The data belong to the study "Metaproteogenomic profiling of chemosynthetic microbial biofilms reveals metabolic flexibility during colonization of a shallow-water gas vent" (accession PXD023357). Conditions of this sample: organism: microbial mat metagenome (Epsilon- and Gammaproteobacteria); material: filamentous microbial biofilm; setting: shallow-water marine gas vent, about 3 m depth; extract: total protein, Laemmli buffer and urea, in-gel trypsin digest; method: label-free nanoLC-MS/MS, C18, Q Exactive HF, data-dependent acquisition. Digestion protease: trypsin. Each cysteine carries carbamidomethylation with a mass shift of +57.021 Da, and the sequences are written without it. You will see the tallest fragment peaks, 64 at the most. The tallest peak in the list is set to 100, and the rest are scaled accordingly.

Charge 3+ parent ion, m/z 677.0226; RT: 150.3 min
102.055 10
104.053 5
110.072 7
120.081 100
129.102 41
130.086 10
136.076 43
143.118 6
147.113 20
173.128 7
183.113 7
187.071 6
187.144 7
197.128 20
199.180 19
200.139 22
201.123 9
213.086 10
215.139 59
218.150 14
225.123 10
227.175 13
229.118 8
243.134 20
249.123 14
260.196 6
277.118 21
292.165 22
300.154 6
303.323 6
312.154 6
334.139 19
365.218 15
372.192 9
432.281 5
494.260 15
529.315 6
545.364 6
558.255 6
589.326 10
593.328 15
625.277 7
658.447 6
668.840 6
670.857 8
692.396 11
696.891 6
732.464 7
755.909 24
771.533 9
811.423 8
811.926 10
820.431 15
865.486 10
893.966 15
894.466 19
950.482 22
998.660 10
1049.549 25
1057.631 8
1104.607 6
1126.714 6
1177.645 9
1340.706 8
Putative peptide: ELFEGIYKVEEVVEFAK
Confidence: 0.99
Next best: none
Molecular formula: C96H145N19O29
Theoretical neutral mass: 2028.0456 Da
Precursor mass error: +0.2 ppm
Intensity explained: 77%
Bond coverage: 13 of 16
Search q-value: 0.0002
Precursor neutral mass: 2028.046 Da
Labelled peaks:
102.055 10 a1
104.053 5 none
110.072 7 none
120.081 100 imm F
129.102 41 y1-H2O
130.086 10 y1-NH3
136.076 43 imm Y
143.118 6 none
147.113 20 y1
173.128 7 none
183.113 7 y3++
187.071 6 EG internal
187.144 7 none
197.128 20 none
199.180 19 none
200.139 22 y2-H2O
201.123 9 y2-NH3
213.086 10 none
215.139 59 a2
218.150 14 y2
225.123 10 b2-H2O
227.175 13 none
229.118 8 VE internal
243.134 20 b2
249.123 14 FE-CO internal
260.196 6 none
277.118 21 FE internal
292.165 22 YK internal
300.154 6 EGI internal
303.323 6 none
312.154 6 none
334.139 19 FEG internal
365.218 15 y3
372.192 9 b3-H2O
432.281 5 none
494.260 15 y4
529.315 6 none
545.364 6 none
558.255 6 b5-H2O
589.326 10 y10++
593.328 15 y5
625.277 7 none
658.447 6 none
668.840 6 none
670.857 8 y11++
692.396 11 y6
696.891 6 none
732.464 7 none
755.909 24 y13++
771.533 9 none
811.423 8 y14-H2O++
811.926 10 y14-NH3++
820.431 15 y14++
865.486 10 none
893.966 15 y15++
894.466 19 y15++ iso1
950.482 22 y8
998.660 10 none
1049.549 25 y9
1057.631 8 none
1104.607 6 none
1126.714 6 none
1177.645 9 y10
1340.706 8 y11